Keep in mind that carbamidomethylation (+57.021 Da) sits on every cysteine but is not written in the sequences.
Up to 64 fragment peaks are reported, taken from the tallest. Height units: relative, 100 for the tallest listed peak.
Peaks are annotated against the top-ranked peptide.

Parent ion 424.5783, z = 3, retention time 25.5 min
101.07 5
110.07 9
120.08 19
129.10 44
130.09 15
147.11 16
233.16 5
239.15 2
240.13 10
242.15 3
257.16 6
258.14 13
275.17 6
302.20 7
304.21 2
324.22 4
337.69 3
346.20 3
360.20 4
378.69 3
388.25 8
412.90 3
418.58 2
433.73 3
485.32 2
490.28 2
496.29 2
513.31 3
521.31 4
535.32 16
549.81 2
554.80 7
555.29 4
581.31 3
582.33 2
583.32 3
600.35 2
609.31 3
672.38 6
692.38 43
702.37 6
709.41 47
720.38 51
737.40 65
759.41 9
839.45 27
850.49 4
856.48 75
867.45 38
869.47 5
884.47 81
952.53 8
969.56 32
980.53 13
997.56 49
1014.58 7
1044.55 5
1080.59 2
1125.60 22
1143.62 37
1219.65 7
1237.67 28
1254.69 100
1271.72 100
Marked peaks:
ion	m/z
y1 +K	147.11
y2 +Q	275.17
y3 +L	388.25
y4 +F	535.32
y5 +H	672.38
y6 +S	759.41
y8 +RE	1044.55
y9 +V	1143.62
b4	513.31
b4++	257.16
b5 +S	600.35
b6 +H	737.40
b7 +F	884.47
b8 +L	997.56
y1-H2O	129.10
y1-NH3	130.09
y2-NH3	258.14
b4-NH3	496.29
b5-H2O	582.33
b5-NH3	583.32
b6-NH3	720.38
b6-H2O++	360.20
b7-NH3	867.45
b7-H2O++	433.73
b8-NH3	980.53
b8-H2O++	490.28
b9-NH3++	554.80
a4	485.32
a6	709.41
a7	856.48
a8	969.56
prec-H2O+++	418.58
prec	1271.72
int LQ	242.15
Imm-Q	101.07
Imm-H	110.07
Imm-F	120.08
First choice: KVRESHFLQK (prob. 99%)
Precursor error: -1.2 ppm | Explained intensity: 72% | Bond coverage: 8 of 9 | Protein: Protein KHNYN (KHNYN, O15037) | Position in protein: 491-500 | Taxon: Homo sapiens | Observed mass: 1270.713 Da | Residues whose order the peaks leave open: R3-E4

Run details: The specimen is from Homo sapiens. Note that the peptides were measured with no protease digestion. Tandem mass spectra were obtained on Orbitrap Fusion Lumos.